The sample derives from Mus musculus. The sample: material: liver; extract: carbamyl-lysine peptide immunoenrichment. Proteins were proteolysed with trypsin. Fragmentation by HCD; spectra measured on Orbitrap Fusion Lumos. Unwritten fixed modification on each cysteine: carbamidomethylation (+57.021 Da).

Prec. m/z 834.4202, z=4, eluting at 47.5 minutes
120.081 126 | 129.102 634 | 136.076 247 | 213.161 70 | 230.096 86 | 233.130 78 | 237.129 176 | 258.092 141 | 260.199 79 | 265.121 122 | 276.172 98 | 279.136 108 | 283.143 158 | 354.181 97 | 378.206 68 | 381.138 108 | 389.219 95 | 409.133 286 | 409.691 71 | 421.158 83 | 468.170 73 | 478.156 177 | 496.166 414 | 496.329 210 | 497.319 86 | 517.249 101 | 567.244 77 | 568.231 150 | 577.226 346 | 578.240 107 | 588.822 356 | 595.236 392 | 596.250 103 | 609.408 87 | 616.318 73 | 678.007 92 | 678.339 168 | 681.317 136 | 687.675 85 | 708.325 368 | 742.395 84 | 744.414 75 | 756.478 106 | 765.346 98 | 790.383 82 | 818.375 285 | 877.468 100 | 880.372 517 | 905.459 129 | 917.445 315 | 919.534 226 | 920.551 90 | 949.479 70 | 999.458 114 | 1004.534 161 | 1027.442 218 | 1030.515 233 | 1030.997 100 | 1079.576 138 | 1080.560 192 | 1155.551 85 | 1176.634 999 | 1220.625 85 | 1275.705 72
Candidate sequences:
1. CQ(-nh3)HSVLGDFKPYKPGQAYVPCYFIHVLK (75%)
2. other (25%)
Precursor neutral mass: 3333.652 Da
Peak labels:
  260.199 y2
  496.329 y4
  609.408 y5
  756.478 y6
  1079.576 y8
  1176.634 y9
  588.822 y9(2+)
  1275.705 y10
  409.133 b3
  496.166 b4
  595.236 b5
  708.325 b6
  765.346 b7
  880.372 b8
  1027.442 b9
  1155.551 b10
  129.102 y1-18
  478.156 b4-18
  577.226 b5-18
  381.138 a3
  468.170 a4
  567.244 a5
  213.161 internal VL
  230.096 internal PC-28
  258.092 internal PC
  276.172 internal FK
  283.143 internal PGQ
  354.181 internal PGQA
  389.219 internal KPY
  421.158 internal PCY
  517.249 internal PGQAY
  568.231 internal PCYF
  616.318 internal PGQAYV
  681.317 internal PCYFI
  818.375 internal PCYFIH
  120.081 immonium F
  136.076 immonium Y